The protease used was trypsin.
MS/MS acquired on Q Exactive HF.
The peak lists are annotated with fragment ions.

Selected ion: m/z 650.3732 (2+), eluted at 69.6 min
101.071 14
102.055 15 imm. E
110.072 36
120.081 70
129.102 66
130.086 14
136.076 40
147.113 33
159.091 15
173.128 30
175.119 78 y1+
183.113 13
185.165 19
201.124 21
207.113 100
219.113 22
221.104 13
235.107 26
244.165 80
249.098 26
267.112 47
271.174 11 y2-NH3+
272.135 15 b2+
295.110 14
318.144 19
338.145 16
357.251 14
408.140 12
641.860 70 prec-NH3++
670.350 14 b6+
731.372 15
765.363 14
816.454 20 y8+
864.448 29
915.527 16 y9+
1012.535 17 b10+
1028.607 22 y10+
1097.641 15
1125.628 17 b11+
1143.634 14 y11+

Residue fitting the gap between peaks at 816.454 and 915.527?
Gap: 99.073 | Match: valine (V) | Residue mass: 99.068

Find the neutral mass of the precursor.
The expression (m/z − 1.00728) × 2 evaluates to 1298.732 Da.

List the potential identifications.
RDLVGELASAIR (prob. 0.99)

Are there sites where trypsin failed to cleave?
missed=1; after R1.

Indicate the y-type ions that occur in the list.
y1, y8, y9, y10 and y11.

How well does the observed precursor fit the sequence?
Calculation gives m/z 650.3726, hence an error of +0.9 ppm.

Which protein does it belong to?
alpha-L-fucosidase (DPMN_150075, A0A9D4J1P8), residues 146 to 157; the same sequence is also encoded elsewhere (other genes: 1).